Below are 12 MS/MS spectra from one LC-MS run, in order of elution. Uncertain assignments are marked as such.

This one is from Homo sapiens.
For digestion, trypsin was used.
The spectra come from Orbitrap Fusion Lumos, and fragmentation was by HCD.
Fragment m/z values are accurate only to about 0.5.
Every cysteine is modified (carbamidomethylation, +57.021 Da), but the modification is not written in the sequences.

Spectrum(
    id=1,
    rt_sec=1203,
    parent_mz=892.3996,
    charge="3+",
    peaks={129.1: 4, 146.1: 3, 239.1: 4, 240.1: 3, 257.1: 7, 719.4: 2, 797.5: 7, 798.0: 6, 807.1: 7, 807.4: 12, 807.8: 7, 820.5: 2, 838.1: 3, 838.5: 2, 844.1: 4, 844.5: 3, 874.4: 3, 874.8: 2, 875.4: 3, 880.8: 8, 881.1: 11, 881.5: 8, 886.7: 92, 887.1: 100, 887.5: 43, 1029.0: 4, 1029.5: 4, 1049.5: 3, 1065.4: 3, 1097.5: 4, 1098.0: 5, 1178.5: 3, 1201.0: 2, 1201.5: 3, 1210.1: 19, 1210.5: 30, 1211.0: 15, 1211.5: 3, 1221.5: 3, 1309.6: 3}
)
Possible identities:
- QQPQHSSSSN[Deamidated]GVKMENDESAKEEK (prob. 90%)
Matched intensity: 37%
Organism: Homo sapiens
Fragment matches: precursor-H2O³⁺ at 886.7, y_22²⁺ at 1210.1, y_22³⁺ at 807.4, b_2 at 257.1, y_14²⁺ at 797.5, y_20²⁺ at 1097.5, y_19²⁺ at 1029.0, b_2-H2O at 239.1, y_11 at 1309.6, y_10 at 1178.5, b_10-NH3 at 1065.4, y_9 at 1049.5, b_12-NH3 at 1221.5, y_7 at 820.5, y_12²⁺ at 719.4

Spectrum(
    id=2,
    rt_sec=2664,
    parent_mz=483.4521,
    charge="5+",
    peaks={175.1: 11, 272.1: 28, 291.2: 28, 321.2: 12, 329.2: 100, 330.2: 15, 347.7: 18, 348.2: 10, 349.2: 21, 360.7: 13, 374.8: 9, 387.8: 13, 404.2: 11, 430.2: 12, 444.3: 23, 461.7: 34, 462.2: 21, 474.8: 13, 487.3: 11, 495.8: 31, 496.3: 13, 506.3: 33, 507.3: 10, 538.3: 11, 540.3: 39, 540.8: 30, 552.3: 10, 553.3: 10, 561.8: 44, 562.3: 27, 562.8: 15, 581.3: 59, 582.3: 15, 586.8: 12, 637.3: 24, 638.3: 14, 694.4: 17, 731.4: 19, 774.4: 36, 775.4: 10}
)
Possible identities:
- MPGGPKPGGGPGLSTPGGHPK[Carbamyl]PPHR (prob. 30%)
- [Carbamyl]-MPGGPKPGGGPGLSTPGGHPKPPHR (prob. 10%)
Fragment matches for the first candidate: y_10²⁺ at 561.8, y_6 at 774.4, y_4 at 506.3, b_12²⁺ at 495.8, y_6²⁺ at 387.8, b_14-H2O²⁺ at 586.8, y_1 at 175.1, b_13²⁺ at 552.3, y_4 isotope at 507.3, y_6 isotope at 775.4

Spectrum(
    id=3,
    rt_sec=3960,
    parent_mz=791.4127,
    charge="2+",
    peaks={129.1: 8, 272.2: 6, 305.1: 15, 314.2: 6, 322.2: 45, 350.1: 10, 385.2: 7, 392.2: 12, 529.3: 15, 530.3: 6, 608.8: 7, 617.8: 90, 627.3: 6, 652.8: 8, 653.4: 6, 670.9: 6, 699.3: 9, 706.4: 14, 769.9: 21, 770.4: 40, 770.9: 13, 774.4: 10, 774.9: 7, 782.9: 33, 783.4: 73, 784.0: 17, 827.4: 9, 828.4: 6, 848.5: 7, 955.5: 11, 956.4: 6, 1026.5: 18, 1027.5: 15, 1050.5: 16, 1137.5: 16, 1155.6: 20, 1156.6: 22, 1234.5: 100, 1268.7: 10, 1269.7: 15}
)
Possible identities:
- K[Carbamyl]AALEAQNALHNMK (prob. 35%)
- [Carbamyl]-KAALEAQNALHNMK (prob. 30%)
Fragment matches for the first candidate: precursor-NH3²⁺ at 783.4, y_10 at 1155.6, y_9 at 1026.5, y_10-H2O at 1137.5, y_4 at 529.3, y_3 at 392.2, y_8 at 955.5, y_11 at 1268.7, y_7 at 827.4, y_1-H2O at 129.1, b_12²⁺ at 652.8, b_6 at 627.3, y_4 isotope at 530.3, b_3 at 314.2, y_8 isotope at 956.4

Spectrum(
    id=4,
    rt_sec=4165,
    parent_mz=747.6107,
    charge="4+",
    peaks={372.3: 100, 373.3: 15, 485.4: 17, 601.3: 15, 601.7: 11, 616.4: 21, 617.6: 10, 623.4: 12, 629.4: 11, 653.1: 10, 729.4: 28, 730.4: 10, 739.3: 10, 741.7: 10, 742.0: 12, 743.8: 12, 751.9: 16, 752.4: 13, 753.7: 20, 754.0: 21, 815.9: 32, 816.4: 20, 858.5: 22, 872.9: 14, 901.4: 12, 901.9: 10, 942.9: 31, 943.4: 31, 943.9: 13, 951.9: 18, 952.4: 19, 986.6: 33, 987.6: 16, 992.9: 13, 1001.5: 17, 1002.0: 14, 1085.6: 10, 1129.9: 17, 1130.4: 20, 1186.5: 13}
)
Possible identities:
- GRGGPPGQFHDN[Ammonia-loss]ANGGQNGTVQEIMIPAGK (prob. 15%)
- GRGGPPGQFHDNAN[Ammonia-loss]GGQNGTVQEIMIPAGK (prob. 15%)
Fragment matches for the first candidate: y_4 at 372.3, y_9 at 986.6, b_17²⁺ at 815.9, b_20-H2O²⁺ at 942.9, y_7 at 729.4, y_8 at 858.5, b_23³⁺ at 754.0, y_6 at 616.4, b_20²⁺ at 951.9, y_5 at 485.4, b_21²⁺ at 1001.5, b_23²⁺ at 1129.9, y_9 isotope at 987.6, b_16²⁺ at 751.9, y_4 isotope at 373.3, b_18²⁺ or b_26³⁺ at 872.9, b_12-NH3 or b_24²⁺ at 1186.5, b_19²⁺ at 901.4, y_10 at 1085.6, y_7 isotope at 730.4

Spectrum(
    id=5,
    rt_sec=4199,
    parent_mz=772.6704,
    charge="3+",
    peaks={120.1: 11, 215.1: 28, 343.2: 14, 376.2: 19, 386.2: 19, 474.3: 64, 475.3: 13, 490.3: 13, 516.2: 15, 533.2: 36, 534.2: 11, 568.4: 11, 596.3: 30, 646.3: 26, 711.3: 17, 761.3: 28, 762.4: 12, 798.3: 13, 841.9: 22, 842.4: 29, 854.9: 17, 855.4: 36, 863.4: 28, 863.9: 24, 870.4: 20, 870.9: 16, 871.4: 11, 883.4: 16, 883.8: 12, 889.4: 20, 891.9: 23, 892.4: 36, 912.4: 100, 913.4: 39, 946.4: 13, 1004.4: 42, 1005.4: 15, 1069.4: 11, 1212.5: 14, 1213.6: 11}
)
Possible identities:
- LTPLPEDNSMN[Deamidated]VDQDGDPSDR (prob. 40%)
- LTPLPEDN[Deamidated]SMNVDQDGDPSDR (prob. 40%)
Organism: Homo sapiens
Fragment matches for the first candidate: y_4 at 474.3, y_9 at 1004.4, b_16-H2O²⁺ at 855.4, b_8-NH3 at 863.4, b_2 at 215.1, y_7 at 761.3, y_6 at 646.3, y_8 at 889.4, y_9 isotope at 1005.4, y_17²⁺ at 946.4, y_4 isotope at 475.3, y_7 isotope at 762.4

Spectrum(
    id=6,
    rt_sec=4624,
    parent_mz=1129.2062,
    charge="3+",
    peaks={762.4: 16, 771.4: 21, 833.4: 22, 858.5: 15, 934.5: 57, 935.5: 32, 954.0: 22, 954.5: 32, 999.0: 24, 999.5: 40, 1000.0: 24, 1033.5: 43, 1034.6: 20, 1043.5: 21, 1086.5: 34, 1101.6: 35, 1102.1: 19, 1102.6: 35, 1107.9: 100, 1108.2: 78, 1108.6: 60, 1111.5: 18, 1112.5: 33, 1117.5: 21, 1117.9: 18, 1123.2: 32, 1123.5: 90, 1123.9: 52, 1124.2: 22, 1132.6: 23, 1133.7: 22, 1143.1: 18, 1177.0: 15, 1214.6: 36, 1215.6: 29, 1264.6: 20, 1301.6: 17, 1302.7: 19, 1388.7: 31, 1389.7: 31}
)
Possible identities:
- RGSDELLSGSVLSSPNSN[Deamidated]M[Oxidation]SSMVVTANGNDSKK (prob. 30%)
- RGSDELLSGSVLSSPN[Deamidated]SNM[Oxidation]SSMVVTANGNDSKK (prob. 20%)
- RGSDELLSGSVLSSPNSNM[Oxidation]SSMVVTANGNDSKK as its M+1 isotope (prob. 10%)
Fragment matches for the first candidate: precursor-H2O³⁺ at 1123.5, y_9 at 934.5, y_10 at 1033.5, y_19²⁺ at 999.5, b_12 at 1214.6, b_11 at 1101.6, y_21²⁺ at 1086.5, y_9 isotope at 935.5, b_14 at 1388.7, b_14 isotope at 1389.7, b_12 isotope at 1215.6, y_11 at 1132.6, y_8 at 833.4, b_7 at 771.4, y_10 isotope at 1034.6, y_25²⁺ at 1264.6, y_22²⁺ at 1143.1, b_13 at 1301.6, y_7 at 762.4, b_23²⁺ at 1177.0, b_8 at 858.5

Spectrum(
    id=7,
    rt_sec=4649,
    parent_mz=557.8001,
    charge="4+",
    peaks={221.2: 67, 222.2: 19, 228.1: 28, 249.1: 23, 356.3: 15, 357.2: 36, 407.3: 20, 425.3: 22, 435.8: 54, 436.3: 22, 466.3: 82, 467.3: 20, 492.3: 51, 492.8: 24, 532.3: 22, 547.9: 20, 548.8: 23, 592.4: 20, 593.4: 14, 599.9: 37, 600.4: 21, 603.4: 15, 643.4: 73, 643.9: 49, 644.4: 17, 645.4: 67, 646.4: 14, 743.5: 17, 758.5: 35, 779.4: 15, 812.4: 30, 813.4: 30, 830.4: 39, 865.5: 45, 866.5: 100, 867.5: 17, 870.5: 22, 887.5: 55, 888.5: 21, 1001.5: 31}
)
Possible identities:
- [Carbamyl]-KLASQGDSISSQLGPIHPPPR (prob. 70%)
- K[Carbamyl]LASQGDSISSQLGPIHPPPR (prob. 10%)
Fragment matches for the first candidate: y_4 at 466.3, y_12²⁺ at 643.4, y_8²⁺ at 435.8, y_9²⁺ at 492.3, b_8 at 830.4, y_11²⁺ at 599.9, y_7 or b_16²⁺ at 813.4, b_8-H2O at 812.4, b_4-H2O at 425.3, y_8 at 870.5, y_4 isotope at 467.3, b_7 or y_14²⁺ at 743.5, y_5 at 603.4, b_3 at 356.3

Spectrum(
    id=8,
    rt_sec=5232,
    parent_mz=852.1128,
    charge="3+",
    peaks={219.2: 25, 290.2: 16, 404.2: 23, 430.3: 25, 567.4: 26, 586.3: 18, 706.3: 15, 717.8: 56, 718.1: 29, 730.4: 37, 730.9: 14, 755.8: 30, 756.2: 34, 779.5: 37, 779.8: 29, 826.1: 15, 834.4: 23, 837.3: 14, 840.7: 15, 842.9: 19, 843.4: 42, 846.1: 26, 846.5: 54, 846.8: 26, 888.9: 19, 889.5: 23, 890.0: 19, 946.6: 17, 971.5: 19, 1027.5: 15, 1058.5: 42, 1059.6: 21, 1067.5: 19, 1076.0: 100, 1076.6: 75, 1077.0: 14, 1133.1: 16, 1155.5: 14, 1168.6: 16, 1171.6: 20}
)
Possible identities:
- FAANPNQNKN[Deamidated]VALLSQLYHSPAR (prob. 35%)
- FAANPN[Deamidated]QNKNVALLSQLYHSPAR (prob. 25%)
- FAANPNQN[Deamidated]KNVALLSQLYHSPAR (prob. 25%)
- FAANPNQ[Deamidated]NKNVALLSQLYHSPAR (prob. 10%)
Organism: Homo sapiens
Fragment matches for the first candidate: y_19²⁺ at 1076.0, y_19³⁺ at 717.8, precursor-H2O³⁺ at 846.5, y_7 at 843.4, y_9 at 1058.5, y_6 at 730.4, y_21³⁺ at 779.5, y_20³⁺ at 756.2, y_5 at 567.4, b_2 at 219.2, y_4 at 430.3, b_4 at 404.2, y_9 isotope at 1059.6, y_10 at 1171.6, y_8 at 971.5, y_10²⁺ at 586.3, y_21²⁺ at 1168.6, y_20²⁺ at 1133.1, b_3 at 290.2, y_15-H2O²⁺ at 840.7, y_18²⁺ at 1027.5, b_21²⁺ at 1155.5

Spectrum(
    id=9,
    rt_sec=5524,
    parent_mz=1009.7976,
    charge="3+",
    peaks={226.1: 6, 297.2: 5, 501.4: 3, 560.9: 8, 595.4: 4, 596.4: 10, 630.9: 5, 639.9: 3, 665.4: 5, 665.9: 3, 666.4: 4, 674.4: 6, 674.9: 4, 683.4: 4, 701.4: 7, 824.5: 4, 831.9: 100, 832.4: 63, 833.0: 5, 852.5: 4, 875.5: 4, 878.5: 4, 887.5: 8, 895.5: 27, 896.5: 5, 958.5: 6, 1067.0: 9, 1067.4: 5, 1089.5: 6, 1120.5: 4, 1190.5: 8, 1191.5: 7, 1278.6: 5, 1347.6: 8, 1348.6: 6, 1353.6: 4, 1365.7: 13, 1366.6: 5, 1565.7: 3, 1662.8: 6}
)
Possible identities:
- [Carbamyl]-KQSHAASAAPQASSPPDYTMAWAEYYR (prob. 55%)
- K[Carbamyl]QSHAASAAPQASSPPDYTMAWAEYYR (prob. 25%)
Organism: Homo sapiens
Fragment matches for the first candidate: y_13²⁺ at 831.9, b_9 at 895.5, b_14 at 1365.7, b_12²⁺ at 596.4, y_18²⁺ at 1067.0, y_6 at 887.5, b_14-H2O at 1347.6, y_9 at 1190.5, b_11²⁺ at 560.9, y_5 at 701.4, y_13 at 1662.8, y_8 at 1089.5, b_14-H2O²⁺ at 674.4, y_7 at 958.5, b_13-H2O²⁺ at 630.9, b_9 isotope at 896.5, b_14 isotope at 1366.6, b_13 at 1278.6, y_10 at 1353.6, b_6 at 666.4, b_9-NH3 at 878.5, b_8 at 824.5, b_11 at 1120.5, y_14²⁺ at 875.5, b_5 at 595.4, y_12 at 1565.7, b_13²⁺ at 639.9, y_3 at 501.4

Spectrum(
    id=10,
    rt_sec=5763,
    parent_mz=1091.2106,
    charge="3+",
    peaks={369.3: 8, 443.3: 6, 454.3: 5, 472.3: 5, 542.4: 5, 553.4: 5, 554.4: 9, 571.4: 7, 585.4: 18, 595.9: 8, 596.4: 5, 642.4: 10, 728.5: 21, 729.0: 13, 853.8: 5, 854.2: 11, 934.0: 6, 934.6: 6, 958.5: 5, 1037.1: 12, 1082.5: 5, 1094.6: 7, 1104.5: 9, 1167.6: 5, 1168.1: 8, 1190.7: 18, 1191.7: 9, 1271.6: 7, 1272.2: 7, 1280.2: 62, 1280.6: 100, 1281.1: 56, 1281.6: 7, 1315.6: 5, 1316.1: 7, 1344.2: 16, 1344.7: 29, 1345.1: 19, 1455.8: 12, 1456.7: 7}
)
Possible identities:
- [Carbamyl]-VGGTNLGAPGAFGQSPFSQPPAPPHQNTFPPR (prob. 35%)
Fragment matches: y_24²⁺ at 1280.6, y_26²⁺ at 1344.7, b_6 at 585.4, y_10 at 1190.7, y_13 at 1455.8, y_24³⁺ at 854.2, b_7 at 642.4, y_10 isotope at 1191.7, y_3 at 369.3, y_10²⁺ at 595.9, y_13 isotope at 1456.7, b_5-H2O at 454.3, y_25²⁺ at 1315.6, b_5 at 472.3, y_21²⁺ at 1167.6

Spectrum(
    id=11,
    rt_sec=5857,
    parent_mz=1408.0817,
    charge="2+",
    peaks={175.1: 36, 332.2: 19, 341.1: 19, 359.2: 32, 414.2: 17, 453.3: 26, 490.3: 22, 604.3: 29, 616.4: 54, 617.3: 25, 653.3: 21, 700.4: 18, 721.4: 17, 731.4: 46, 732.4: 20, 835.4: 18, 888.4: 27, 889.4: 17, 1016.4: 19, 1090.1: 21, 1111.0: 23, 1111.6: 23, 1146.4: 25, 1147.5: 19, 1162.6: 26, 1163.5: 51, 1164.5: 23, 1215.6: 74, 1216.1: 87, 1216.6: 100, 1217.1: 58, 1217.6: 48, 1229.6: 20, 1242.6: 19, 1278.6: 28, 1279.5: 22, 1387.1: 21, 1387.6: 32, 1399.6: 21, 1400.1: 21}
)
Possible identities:
- SAAEMYGSSFDLDYDFQR[Deamidated]DYYDR (prob. 85%)
- SAAEMYGSSFDLDYDFQ[Deamidated]RDYYDR (prob. 5%)
Matched intensity: 44%
Organism: Homo sapiens
Fragment matches for the first candidate: y_4 at 616.4, y_8 at 1163.5, y_5 at 731.4, y_1 at 175.1, b_4 at 359.2, y_9 at 1278.6, y_6 at 888.4, y_3 at 453.3, y_4 isotope at 617.3, b_11 at 1146.4, y_8 isotope at 1164.5, y_9 isotope at 1279.5, b_5 at 490.3, b_6 at 653.3, y_5 isotope at 732.4, b_4-H2O at 341.1, y_7 at 1016.4, b_11 isotope at 1147.5, y_12²⁺ at 835.4, y_6 isotope at 889.4

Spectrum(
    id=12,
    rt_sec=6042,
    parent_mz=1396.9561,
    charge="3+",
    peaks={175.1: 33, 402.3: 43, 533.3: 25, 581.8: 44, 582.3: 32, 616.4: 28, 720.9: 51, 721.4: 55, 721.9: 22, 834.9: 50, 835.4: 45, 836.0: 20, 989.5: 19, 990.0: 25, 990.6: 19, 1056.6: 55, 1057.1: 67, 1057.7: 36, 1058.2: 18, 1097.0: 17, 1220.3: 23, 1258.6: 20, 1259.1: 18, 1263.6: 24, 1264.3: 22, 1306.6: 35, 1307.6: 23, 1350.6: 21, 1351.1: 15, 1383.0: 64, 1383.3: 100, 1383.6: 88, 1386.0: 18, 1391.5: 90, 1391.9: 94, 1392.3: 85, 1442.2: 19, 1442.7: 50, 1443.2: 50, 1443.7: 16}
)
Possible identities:
- [Carbamyl]-SAAEMYGSVTEHPSPSPLLSSSFDLDYDFQRDYYDR (prob. 35%)
Fragment matches: y_10²⁺ at 720.9, y_12²⁺ at 834.9, y_8²⁺ at 581.8, b_4 at 402.3, b_12 at 1306.6, y_1 at 175.1, y_4 at 616.4, b_5 at 533.3, y_32³⁺ at 1263.6, b_12 isotope at 1307.6, y_20²⁺ at 1258.6, b_19-H2O²⁺ at 990.6, y_24²⁺ at 1442.2